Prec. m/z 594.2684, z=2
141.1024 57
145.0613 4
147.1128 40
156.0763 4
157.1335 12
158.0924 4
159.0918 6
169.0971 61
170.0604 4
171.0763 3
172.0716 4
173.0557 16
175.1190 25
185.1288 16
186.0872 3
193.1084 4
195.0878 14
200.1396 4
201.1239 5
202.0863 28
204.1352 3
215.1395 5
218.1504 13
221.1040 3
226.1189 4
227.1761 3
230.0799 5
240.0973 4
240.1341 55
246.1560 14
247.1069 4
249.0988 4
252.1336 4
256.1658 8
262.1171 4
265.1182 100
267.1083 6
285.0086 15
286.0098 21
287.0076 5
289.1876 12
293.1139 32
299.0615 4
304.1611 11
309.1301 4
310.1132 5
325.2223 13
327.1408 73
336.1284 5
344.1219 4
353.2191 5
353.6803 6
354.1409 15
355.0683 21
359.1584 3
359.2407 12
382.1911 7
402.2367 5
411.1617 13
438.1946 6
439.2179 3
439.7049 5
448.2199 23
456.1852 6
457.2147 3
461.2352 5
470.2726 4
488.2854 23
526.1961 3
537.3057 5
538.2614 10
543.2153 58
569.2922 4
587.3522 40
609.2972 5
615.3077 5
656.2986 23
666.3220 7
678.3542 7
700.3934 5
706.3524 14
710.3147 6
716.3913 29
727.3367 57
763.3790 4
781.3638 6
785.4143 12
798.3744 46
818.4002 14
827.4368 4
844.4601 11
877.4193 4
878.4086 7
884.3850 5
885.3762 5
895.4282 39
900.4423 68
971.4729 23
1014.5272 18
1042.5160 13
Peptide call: YEPAAISEHGN
Est. probability: 99%
Competing matches: none
Monoisotopic mass: 1186.5255 Da | Bond coverage: 7 of 10 | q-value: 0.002 | Source protein: Sodium/potassium-transporting ATPase subunit alpha-1 (ATP1A1, P18907) | Position in protein: 10-20 | Protein's organism: Equus caballus | Measured neutral mass: 1186.522 Da
Peak assignments: 172.0716 y_2-H2O, 173.0557 y_2-NH3, 240.1341 int. PAA, 256.1658 int. AAI, 265.1182 a_2, 293.1139 b_2, 309.1301 y_3-H2O, 310.1132 y_3-NH3, 327.1408 y_3, 336.1284 int. SEH-H2O, 353.2191 int. PAAI, 354.1409 int. SEH, 411.1617 int. SEHG, 439.7049 y_9-NH3^2, 448.2199 y_9^2, 456.1852 y_4, 543.2153 y_5, 569.2922 int. PAAISE, 656.2986 y_6, 710.3147 y_7-NH3, 727.3367 y_7, 798.3744 y_8, 877.4193 y_9-H2O, 878.4086 y_9-NH3, 895.4282 y_9

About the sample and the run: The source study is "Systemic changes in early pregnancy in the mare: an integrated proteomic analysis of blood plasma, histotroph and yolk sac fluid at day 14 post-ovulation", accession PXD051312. Sample source (organism): Equus caballus. Digestion was done with trypsin. Fragmentation method: HCD.